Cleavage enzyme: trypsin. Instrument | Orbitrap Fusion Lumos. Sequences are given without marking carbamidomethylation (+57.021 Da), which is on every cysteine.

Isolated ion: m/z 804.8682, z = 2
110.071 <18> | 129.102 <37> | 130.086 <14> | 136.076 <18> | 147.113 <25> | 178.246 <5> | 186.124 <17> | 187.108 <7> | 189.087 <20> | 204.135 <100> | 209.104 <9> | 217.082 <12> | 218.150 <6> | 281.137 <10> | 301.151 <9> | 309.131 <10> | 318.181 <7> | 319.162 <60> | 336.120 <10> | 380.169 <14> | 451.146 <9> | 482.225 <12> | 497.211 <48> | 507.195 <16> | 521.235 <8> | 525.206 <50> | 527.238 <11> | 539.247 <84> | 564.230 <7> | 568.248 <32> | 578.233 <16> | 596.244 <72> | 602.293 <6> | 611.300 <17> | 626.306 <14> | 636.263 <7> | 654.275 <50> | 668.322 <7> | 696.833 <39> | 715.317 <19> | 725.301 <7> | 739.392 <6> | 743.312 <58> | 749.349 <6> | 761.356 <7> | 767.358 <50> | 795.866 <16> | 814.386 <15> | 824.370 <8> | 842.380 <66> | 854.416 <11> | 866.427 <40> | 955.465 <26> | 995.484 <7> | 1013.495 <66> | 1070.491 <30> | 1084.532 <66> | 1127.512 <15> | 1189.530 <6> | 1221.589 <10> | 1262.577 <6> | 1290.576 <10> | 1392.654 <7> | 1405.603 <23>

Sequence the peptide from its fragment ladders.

The neutral mass is 1607.722 Da for the 2+ precursor at m/z 804.8682.

The y series goes from the C-terminus, and its starting value is water plus a proton (19.018):
y1 147.113: +128.095 = K
y2 204.135: +57.022 = G
y3 319.162: +115.027 = D
y4 482.225: +163.063 = Y
y5 539.247: +57.022 = G
y6 654.275: +115.028 = D
y7 767.358: +113.083 = L/I
y8 866.427: +99.069 = V
y9 1013.495: +147.068 = F
y10 1084.532: +71.037 = A
y11 1221.589: +137.057 = H
y 1392.654: +171.065 = maybe G + N; order not shown
Interval from the last y ion to the full peptide (MH+): 216.08 = maybe D + T, or E + S; order not shown

The b-ion series, read from the N-terminus, with a start of 1.007 (one proton):
b2 217.082: +216.075 = maybe D + T, or E + S; order not shown
b 525.206: +308.124 = a stretch that the mass alone does not identify
b 596.244: +71.038 = A
b 743.312: +147.068 = F
b 842.380: +99.068 = V
b 955.465: +113.085 = L/I
b 1070.491: +115.026 = D
b 1127.512: +57.021 = G
b 1290.576: +163.064 = Y
b 1405.603: +115.027 = D
From the last b ion to the whole peptide (MH+ - H2O): 185.12 = maybe G + K; order not shown

Reading, N- to C-terminus: <216.075><171.065>HAFVLDGYDGK (unresolved stretches are given as masses). L stands for leucine or isoleucine, which have the same mass.

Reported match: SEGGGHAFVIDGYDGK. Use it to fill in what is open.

216.075 = SE (calculated 216.075)
171.065 = GGG (calculated 171.064)
The peptide's calculated mass is 1607.722 Da.

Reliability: high
Peak identities:
204.135,y2
539.247,y5
596.244,b7
842.380,b9
1084.532,y10
1013.495,y9
319.162,y3
743.312,b8
767.358,y7
654.275,y6
525.206,b6
497.211,a6
866.427,y8
696.833,y14++
129.102,y1-H2O
568.248,a7
1070.491,b11
955.465,b10
147.113,y1
1405.603,b14
189.087,a2
715.317,a8
136.076,Imm-Y
110.071,Imm-H
186.124,y2-H2O
611.300,y11++
578.233,b7-H2O
795.866,precursor-H2O++
507.195,b6-H2O
1127.512,b12
814.386,a9
130.086,y1-NH3
482.225,y4
217.082,b2
1290.576,b13
309.131,int GGGH
1221.589,y11
336.120,int DGY
209.104,int HA
451.146,int DGYD
301.151,y3-H2O
521.235,y5-H2O
824.370,b9-H2O
668.322,y13++
636.263,y6-H2O
725.301,b8-H2O
318.181,int AFV
1392.654,y14
187.108,y2-NH3
761.356,y15++
995.484,y9-H2O
1262.577,a13
749.349,y7-H2O
602.293,y11-H2O++